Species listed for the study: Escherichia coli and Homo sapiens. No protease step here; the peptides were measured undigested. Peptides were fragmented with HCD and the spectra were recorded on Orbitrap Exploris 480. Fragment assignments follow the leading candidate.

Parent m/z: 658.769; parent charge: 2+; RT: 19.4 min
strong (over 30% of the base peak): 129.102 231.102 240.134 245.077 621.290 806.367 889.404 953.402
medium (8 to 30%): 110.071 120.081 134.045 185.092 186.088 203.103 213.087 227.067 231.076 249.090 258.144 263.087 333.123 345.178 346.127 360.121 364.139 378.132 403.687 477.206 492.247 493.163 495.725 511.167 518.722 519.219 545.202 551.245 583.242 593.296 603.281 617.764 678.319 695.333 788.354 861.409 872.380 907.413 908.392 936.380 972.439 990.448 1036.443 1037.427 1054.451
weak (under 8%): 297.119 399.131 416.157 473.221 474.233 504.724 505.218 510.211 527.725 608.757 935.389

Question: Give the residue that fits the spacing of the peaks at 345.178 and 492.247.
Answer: Taking the difference yields 147.069, in agreement with phenylalanine (F), residue mass 147.068.

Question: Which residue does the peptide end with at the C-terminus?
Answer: Aspartate, symbol D.

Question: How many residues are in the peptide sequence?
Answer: Its length is 11 residues.

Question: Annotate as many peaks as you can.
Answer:
134.045,y1 +D
263.087,y2 +E
364.139,y3 +T
511.167,y4 +M(ox)
258.144,b2 +KE
345.178,b3 +S
492.247,b4 +F
621.290,b5 +E
806.367,b7 +GQ
403.687,b7^2
953.402,b8 +M(ox)
477.206,b8^2
1054.451,b9 +T
527.725,b9^2
245.077,y2-H2O
346.127,y3-H2O
493.163,y4-H2O
240.134,b2-H2O
474.233,b4-H2O
603.281,b5-H2O
788.354,b7-H2O
889.404,b8-CH4SO
935.389,b8-H2O
936.380,b8-NH3
990.448,b9-CH4SO
1036.443,b9-H2O
1037.427,b9-NH3
518.722,b9-H2O^2
519.219,b9-NH3^2
583.242,b10-H2O^2
593.296,a5
186.088,int. GQ
249.090,int. M(ox)T
333.123,int. GQM(ox)
360.121,int. M(ox)TE-H2O
378.132,int. M(ox)TE
120.081,Imm-F

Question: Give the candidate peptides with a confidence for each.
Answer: {"KESFEGQM(ox)TED": "99%"}

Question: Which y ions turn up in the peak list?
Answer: y1, y2, y3 and y4.

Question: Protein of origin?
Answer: Proteasome subunit alpha type-2 (PSMA2, P25787, Homo sapiens), residues 196 to 206.

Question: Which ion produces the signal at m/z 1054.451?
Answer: m/z 1054.451 is labelled b9, which refers to the first 9 residues (KESFEGQMT), charge 1+.

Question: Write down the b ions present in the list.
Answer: b2, b3, b4, b5, b7, b8 and b9.